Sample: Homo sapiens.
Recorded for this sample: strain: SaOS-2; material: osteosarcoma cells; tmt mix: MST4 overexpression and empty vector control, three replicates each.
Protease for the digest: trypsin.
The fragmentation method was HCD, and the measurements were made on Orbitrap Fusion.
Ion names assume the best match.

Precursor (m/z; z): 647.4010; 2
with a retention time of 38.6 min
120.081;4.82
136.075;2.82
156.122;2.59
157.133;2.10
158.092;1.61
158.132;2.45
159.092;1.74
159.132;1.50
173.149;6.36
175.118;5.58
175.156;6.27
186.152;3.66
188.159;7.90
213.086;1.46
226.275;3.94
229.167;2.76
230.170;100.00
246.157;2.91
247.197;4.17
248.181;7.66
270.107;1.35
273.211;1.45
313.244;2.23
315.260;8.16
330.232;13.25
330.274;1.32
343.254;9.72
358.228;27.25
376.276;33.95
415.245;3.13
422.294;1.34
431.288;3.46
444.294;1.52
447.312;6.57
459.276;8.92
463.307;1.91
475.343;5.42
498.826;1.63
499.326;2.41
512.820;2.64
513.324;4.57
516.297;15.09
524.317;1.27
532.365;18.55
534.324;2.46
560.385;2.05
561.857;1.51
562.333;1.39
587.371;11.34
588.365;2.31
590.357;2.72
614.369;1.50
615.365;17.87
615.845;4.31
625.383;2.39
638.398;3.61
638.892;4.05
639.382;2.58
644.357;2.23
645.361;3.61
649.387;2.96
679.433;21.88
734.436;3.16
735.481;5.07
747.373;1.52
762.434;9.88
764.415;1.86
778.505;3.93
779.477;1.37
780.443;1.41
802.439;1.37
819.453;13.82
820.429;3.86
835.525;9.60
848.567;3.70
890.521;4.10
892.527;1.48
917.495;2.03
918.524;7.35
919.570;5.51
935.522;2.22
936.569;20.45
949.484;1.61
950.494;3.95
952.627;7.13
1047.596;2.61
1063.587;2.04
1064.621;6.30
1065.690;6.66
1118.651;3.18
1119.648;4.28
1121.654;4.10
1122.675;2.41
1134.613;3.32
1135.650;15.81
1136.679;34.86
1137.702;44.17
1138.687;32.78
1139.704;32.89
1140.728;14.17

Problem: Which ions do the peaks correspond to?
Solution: 120.081 imm. F | 230.170 cleaved tag | 330.232 a1 | 358.228 b1 | 376.276 y1 | 459.276 b2 | 475.343 y2 | 516.297 b3 | 532.365 y3 | 587.371 a4 | 615.365 b4 | 638.398 prec-H2O^2 | 638.892 prec-NH3^2 | 679.433 y4 | 734.436 a5 | 762.434 b5 | 778.505 y5 | 819.453 b6 | 835.525 y6 | 918.524 b7 | 936.569 y7

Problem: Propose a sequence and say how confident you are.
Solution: [TMT6plex]-QTGVFGVK[TMT6plex]
Posterior probability: 0.99
Runners-up: n/a

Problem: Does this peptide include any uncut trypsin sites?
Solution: None.